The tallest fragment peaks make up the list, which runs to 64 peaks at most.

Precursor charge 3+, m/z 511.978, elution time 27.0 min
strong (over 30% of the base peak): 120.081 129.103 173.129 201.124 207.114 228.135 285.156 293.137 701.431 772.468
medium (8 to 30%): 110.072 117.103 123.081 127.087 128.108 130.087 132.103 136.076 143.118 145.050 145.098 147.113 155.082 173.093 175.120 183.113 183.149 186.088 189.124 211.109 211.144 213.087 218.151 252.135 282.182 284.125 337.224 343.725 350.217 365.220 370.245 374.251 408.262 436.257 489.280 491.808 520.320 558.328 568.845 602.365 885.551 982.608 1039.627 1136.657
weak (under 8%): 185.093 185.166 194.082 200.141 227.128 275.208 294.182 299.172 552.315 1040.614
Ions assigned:
mz,ion
175.120,y1
200.141,a2
211.109,b2-17
228.135,b2
252.135,PGP internal
282.182,PLA internal
285.156,b3
299.172,QGI internal
365.220,IPGP internal
374.251,y3
436.257,PGPLA internal
489.280,y4
491.808,y9^2
520.320,y10^2
552.315,b6
568.845,y11^2
602.365,y5
701.431,y6
772.468,y7
885.551,y8
982.608,y9
1039.627,y10
Possible sequences:
  VQGIPGPLAVLDKAR 0.99
PTMs: none
Elemental formula: C69H120N20O19
Matched intensity: 35%
Bonds covered: 12 of 14
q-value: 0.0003
Measured neutral mass: 1532.912 Da

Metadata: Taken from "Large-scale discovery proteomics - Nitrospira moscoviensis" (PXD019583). The material is from Nitrospira moscoviensis. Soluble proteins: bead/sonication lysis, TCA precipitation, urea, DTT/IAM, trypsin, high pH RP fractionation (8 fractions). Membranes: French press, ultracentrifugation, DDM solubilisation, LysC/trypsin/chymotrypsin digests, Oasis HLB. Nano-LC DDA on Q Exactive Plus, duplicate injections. Sample conditions: strain: M-1; genome: NZ_CP011801.1; material: cells; medium: NOB mineral salts medium with nitrite; setting: membrane bioreactor, steady state; extract: membrane protein fraction (DDM solubilised). The protease used was trypsin.